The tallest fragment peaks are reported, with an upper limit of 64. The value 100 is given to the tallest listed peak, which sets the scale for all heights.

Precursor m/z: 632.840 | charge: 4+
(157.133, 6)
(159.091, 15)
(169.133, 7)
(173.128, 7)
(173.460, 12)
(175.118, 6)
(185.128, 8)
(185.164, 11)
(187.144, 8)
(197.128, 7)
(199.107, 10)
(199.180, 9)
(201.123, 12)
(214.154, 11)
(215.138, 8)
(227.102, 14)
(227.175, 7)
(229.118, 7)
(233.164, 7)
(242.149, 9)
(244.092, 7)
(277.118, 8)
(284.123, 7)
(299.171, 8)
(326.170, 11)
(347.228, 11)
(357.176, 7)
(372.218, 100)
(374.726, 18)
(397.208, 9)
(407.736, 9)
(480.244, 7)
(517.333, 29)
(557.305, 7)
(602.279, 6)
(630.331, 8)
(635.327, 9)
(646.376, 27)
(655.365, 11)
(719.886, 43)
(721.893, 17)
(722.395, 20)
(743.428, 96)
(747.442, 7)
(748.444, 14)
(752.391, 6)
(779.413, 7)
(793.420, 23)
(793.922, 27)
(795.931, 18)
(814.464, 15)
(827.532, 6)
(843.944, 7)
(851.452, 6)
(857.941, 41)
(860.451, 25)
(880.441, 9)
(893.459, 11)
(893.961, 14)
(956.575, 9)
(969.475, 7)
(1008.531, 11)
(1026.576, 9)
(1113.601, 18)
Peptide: KLTLNVGYSHPVEFEAPEGITVK
Conf.: 0.90
Lower-ranked matches: none found
Formula: C116H182N28O35; Matched intensity: 64%; Bonds covered: 9 of 22; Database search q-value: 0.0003; Observed mass: 2527.331 Da
Identified fragments: 169.133 = PV-28 internal, 173.128 = TV-28 internal, 187.144 = LT-28 internal, 197.128 = PV internal, 199.107 = PE-28 internal, 201.123 = TV internal, 215.138 = LT internal, 227.102 = PE internal, 229.118 = VE internal, 277.118 = EF internal, 284.123 = PEG internal, 326.170 = PVE internal, 347.228 = y3, 372.218 = y7^2+, 397.208 = PEGI internal, 407.736 = y8^2+, 517.333 = y5, 557.305 = b10^2+, 602.279 = PVEFE internal, 646.376 = y6, 655.365 = b12^2+, 719.886 = b13^2+, 743.428 = y7, 793.420 = b14^2+, 793.922 = b14^2+ M+1, 814.464 = y8, 857.941 = b15^2+, 893.459 = b16^2+, 893.961 = b16^2+ M+1, 1113.601 = b10

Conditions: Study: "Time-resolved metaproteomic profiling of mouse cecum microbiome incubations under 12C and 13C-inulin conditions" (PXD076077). The protease used was trypsin. Fragment spectra were generated by HCD and measured on Orbitrap Fusion.